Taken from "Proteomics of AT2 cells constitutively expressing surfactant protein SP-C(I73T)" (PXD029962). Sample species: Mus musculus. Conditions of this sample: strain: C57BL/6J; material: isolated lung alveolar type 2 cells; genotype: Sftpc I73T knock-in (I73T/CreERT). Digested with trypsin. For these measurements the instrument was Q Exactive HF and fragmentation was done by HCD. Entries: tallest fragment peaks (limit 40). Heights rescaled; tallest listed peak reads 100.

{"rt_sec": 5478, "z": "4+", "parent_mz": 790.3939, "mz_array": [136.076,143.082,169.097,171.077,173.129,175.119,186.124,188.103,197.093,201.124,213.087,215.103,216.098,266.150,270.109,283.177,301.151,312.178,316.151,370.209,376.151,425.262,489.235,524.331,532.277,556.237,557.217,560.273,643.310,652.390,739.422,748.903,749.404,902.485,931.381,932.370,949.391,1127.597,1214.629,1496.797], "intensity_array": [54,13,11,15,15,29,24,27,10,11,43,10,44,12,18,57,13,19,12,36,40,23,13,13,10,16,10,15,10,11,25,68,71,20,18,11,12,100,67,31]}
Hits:
1. NTGTEAPDYLATVDVDPK[Carbamidomethyl]SPQYSQVIHR [0.40]
Precursor neutral mass: 3157.546 Da
Assignments:
1127.597 → y9
749.404 → y12(2+) 13C
748.903 → y12(2+)
1214.629 → y10
283.177 → internal PK[Carbamidomethyl]
136.076 → Imm-Y
216.098 → b2
213.087 → internal PD
376.151 → internal PDY
370.209 → internal PK[Carbamidomethyl]S
1496.797 → y12
175.119 → y1
188.103 → a2
739.422 → y6
425.262 → y3
902.485 → y7
312.178 → y2
931.381 → b9-H2O
556.237 → b6-H2O
173.129 → internal TV-CO
560.273 → internal PDYLA
524.331 → y4
489.235 → internal PDYL
949.391 → b9
316.151 → internal TVD
932.370 → b9-NH3
169.097 → internal AP
201.124 → internal TV
652.390 → y5
557.217 → b6-NH3
215.103 → internal VD